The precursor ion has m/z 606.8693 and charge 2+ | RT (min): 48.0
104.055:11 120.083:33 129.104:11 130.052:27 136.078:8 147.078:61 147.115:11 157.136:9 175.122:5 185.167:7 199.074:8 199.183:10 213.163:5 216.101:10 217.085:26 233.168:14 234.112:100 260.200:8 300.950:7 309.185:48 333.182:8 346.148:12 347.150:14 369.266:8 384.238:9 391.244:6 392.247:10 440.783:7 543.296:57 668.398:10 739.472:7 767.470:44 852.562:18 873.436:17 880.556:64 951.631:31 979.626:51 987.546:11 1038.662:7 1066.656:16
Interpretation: VLRPAMVIVSQ (prob. 99%)
Mods: none
Intensity explained: 64%
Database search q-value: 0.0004
From protein: Protein GrpE (grpE, A0A5F0MBG9)
Position in protein: 183-193
Protein's organism: Carnobacterium divergens
Precursor neutral mass: 1211.724 Da
Stretches of unproven order: V1-L2, P4-M6
Explained peaks: 147.08 = y(1), 234.11 = y(2), 333.18 = y(3), 213.16 = b(2), 369.27 = b(3), 668.40 = b(6), 767.47 = b(7), 384.24 = b(7)(2+), 880.56 = b(8), 440.78 = b(8)(2+), 979.63 = b(9), 1066.66 = b(10), 130.05 = y(1)-17, 216.10 = y(2)-18, 217.09 = y(2)-17, 185.17 = a(2), 739.47 = a(7), 852.56 = a(8), 951.63 = a(9), 1038.66 = a(10), 104.06 = M immonium

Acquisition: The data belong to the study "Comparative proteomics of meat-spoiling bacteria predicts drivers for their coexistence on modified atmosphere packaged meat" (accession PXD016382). Recorded for this sample: material: bacterial cells; medium: meat simulation medium; time: exponential growth phase. Proteolysis was carried out with trypsin. Spectra from Q Exactive HF-X, fragmentation method HCD.